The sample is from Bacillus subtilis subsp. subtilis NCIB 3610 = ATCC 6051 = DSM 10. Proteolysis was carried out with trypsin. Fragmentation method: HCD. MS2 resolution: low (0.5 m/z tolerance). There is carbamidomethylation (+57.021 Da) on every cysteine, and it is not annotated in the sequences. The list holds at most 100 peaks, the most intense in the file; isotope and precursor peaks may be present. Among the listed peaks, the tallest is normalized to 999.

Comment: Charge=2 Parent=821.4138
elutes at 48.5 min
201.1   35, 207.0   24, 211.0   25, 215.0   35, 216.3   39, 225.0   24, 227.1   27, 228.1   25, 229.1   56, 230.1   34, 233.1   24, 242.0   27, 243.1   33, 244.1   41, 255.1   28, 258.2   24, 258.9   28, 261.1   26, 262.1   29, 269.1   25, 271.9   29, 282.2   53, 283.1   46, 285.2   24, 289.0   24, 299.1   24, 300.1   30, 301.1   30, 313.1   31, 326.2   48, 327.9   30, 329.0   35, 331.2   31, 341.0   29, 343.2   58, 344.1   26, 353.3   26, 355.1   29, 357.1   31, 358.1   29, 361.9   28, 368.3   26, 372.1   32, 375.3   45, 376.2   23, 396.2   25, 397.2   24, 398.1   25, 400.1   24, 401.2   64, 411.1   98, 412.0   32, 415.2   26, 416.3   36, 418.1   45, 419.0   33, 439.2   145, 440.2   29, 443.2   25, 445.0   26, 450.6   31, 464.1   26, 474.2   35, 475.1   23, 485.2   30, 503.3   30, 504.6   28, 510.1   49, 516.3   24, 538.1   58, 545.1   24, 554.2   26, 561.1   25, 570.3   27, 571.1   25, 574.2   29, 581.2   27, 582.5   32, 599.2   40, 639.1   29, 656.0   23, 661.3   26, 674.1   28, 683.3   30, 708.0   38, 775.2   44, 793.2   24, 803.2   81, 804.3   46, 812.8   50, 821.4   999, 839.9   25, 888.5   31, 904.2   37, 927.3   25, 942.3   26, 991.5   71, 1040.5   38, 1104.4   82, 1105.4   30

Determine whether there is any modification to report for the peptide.
Yes. Modification(s): cyclisation to pyroglutamate on the N-terminus and oxidation on M9.

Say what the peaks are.
y3+ +PER 401.2 | y5+ +PT 599.2 | y8+ +GM[Oxidation]T 904.2 | y9+ +S 991.5 | y10+ +L 1104.4 | b2+ +[Gln->pyro-Glu]-QV 211.0 | b3+ +D 326.2 | b4+ +L 439.2 | b5+ +V 538.1 | b9+ 942.3 | a4+ 411.1 | b4+ M+1 440.2 | y10+ M+1 1105.4

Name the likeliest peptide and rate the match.
[Gln->pyro-Glu]-QVDLVLSGM[Oxidation]TPTPER, 0.99

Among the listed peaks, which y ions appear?
y3, y5, y8, y9 and y10.

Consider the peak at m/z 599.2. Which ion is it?
m/z 599.2 is y5+: the last 5 residues (PTPER), charge 1+.

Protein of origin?
Arginine-binding extracellular protein ArtP (artP, P54535), residues 90 to 104.